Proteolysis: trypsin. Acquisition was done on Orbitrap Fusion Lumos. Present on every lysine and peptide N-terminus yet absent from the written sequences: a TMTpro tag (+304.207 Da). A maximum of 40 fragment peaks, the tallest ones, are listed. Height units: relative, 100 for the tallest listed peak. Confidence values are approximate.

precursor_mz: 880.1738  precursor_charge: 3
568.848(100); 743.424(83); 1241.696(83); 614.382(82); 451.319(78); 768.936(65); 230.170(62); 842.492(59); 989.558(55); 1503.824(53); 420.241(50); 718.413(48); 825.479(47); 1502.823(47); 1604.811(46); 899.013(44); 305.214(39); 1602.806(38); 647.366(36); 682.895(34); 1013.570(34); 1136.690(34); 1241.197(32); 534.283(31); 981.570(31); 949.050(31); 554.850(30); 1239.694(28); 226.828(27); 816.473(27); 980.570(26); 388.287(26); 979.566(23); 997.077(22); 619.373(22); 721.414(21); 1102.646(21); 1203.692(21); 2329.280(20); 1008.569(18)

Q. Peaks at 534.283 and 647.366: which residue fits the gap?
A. For a gap of 113.083, the match is leucine or isoleucine (L/I), with residue mass 113.084.

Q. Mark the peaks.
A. 305.214 (tag ion) | 420.241 (b1) | 451.319 (y1) | 534.283 (b2) | 568.848 (b5++) | 614.382 (y2) | 619.373 (a3) | 647.366 (b3) | 682.895 (b7++) | 718.413 (b8++) | 743.424 (y3) | 768.936 (b9++) | 816.473 (b10-H2O++) | 825.479 (b10++) | 842.492 (y4) | 899.013 (b11++) | 989.558 (y5) | 1102.646 (y6) | 1136.690 (b5) | 1203.692 (y7) | 1502.823 (y10) | 1503.824 (y10 isotope)

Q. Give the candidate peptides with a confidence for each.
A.
- DNIGKPMATLFVEYK	99%

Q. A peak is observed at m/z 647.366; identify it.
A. You are looking at b3 at m/z 647.366, which corresponds to the first 3 residues (DNI), charge 1+.